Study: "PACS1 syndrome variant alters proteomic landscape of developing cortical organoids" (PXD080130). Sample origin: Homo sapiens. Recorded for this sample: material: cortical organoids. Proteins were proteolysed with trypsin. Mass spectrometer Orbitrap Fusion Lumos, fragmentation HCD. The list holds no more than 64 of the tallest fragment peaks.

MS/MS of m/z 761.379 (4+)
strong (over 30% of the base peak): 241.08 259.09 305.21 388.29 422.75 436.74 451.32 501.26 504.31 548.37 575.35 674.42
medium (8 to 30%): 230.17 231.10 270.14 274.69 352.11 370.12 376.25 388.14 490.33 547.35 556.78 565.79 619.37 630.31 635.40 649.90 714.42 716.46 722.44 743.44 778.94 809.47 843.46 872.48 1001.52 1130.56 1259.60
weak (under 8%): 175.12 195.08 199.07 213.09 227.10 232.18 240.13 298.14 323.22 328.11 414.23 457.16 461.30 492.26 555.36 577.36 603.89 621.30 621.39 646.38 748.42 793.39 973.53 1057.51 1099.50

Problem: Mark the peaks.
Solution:
- internal-EE-CO, 231.10
- internal-EE-H2O, 241.08
- internal-EE, 259.09
- y2^2, 274.69
- whole tag, 305.21
- internal-EEE-H2O, 370.12
- b1, 376.25
- internal-EEE, 388.14
- y1, 451.32
- internal-GK(+304.21), 490.33
- b2, 504.31
- a3, 547.35
- y2, 548.37
- b3, 575.35
- internal-GK(+304.21)S, 577.36
- internal-EGK(+304.21), 619.37
- y6^2, 621.39
- y3, 635.40
- y7^2, 649.90
- b4, 674.42
- y8^2, 714.42
- y4, 722.44
- b5-H3PO4, 743.44
- internal-EEGK(+304.21), 748.42
- y9^2, 778.94
- y5, 809.47
- y10^2, 843.46
- b6-H3PO4, 872.48
- b7-H3PO4, 1001.52
- b7, 1099.50
- b8-H3PO4, 1130.56
- b9-H3PO4, 1259.60

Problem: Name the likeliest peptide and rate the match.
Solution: (+304.21)-AQAVS(+79.97)EEEEEEEGK(+304.21)SSSPK(+304.21)
Probability: 0.99
Other possibilities: none